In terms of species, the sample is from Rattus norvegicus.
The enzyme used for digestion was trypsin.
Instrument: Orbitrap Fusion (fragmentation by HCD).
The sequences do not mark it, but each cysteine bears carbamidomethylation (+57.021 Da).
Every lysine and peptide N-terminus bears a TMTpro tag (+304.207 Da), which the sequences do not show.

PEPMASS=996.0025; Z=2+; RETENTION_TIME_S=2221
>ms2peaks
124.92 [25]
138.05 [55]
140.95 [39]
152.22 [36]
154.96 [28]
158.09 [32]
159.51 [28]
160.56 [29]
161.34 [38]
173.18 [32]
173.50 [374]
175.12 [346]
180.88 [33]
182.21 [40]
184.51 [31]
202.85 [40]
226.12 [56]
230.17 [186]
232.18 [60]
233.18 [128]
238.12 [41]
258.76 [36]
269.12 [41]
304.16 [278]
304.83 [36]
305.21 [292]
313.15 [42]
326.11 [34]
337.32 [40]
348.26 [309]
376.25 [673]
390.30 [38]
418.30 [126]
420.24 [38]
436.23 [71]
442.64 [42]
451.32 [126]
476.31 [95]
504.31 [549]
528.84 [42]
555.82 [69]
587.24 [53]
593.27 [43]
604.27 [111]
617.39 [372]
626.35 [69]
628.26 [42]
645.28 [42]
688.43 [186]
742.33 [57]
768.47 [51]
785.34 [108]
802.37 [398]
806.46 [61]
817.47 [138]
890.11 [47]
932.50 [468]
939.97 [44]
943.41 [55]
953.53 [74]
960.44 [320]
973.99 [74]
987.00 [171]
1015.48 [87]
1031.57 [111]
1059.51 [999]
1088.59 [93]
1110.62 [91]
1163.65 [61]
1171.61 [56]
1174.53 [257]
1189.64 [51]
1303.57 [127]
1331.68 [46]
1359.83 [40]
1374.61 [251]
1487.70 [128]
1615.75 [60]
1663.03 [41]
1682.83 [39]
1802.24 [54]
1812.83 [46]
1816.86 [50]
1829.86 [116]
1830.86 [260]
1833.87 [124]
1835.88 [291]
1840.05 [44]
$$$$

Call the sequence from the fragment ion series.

Precursor m/z = 996.0025, charge = 2+, neutral mass = 1989.990 Da.

Start at 19.018 (water plus a proton) and follow the y series from the C-terminus:
y1 175.12: +156.10 = R
y2 304.16: +129.04 = E
y? 604.27: +300.11 = possibly H + Y, or N + W (order not shown)
y? 802.37: +198.10 = possibly P + T (order not shown)
y? 960.44: +158.07 = possibly A + S, or G + T (order not shown)
y? 1059.51: +99.07 = V
y? 1174.53: +115.02 = D
y? 1303.57: +129.04 = E
y? 1374.61: +71.04 = A
y? 1487.70: +113.09 = L/I
y? 1615.75: +128.05 = Q
What remains between the final y ion and the whole peptide (MH+)? 375.25 = A with the terminal +304.21

b ladder, read from the N-terminal end, beginning with a proton (1.007):
b1 376.25: +375.24 = A with the terminal +304.21
b2 504.31: +128.06 = Q
b3 617.39: +113.08 = L/I
b4 688.43: +71.04 = A
b5 817.47: +129.04 = E
b6 932.50: +115.03 = D
b7 1031.57: +99.07 = V
b8 1088.59: +57.02 = G
b9 1189.64: +101.05 = T

Sequence with mass gaps: AQLAEDVGT{198.10}{300.11}ER. Leu and Ile weigh the same, so both are written L.

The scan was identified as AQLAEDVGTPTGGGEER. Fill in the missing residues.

Gap 198.10 -> PT (198.100)
Gap 300.11 -> GGGE (300.107)
Calculated mass 1989.993 Da; observed 1989.990 Da.

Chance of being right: 0.99
Annotation: 1059.51 (y11) | 376.25 (b1) | 504.31 (b2) | 932.50 (b6) | 802.37 (y8) | 617.39 (b3) | 175.12 (y1) | 960.44 (y10) | 348.26 (a1) | 305.21 (intact tag) | 304.16 (y2) | 1174.53 (y12) | 1374.61 (y14) | 688.43 (b4) | 987.00 (p-H2O²⁺) | 817.47 (b5) | 1487.70 (y15) | 1303.57 (y13) | 1031.57 (b7) | 604.27 (y6) | 785.34 (y8-NH3) | 476.31 (a2) | 1088.59 (b8) | 1615.75 (y16) | 943.41 (y10-NH3) | 587.24 (y6-NH3) | 1189.64 (b9) | 313.15 (internal PTGG) | 158.09 (y1-NH3)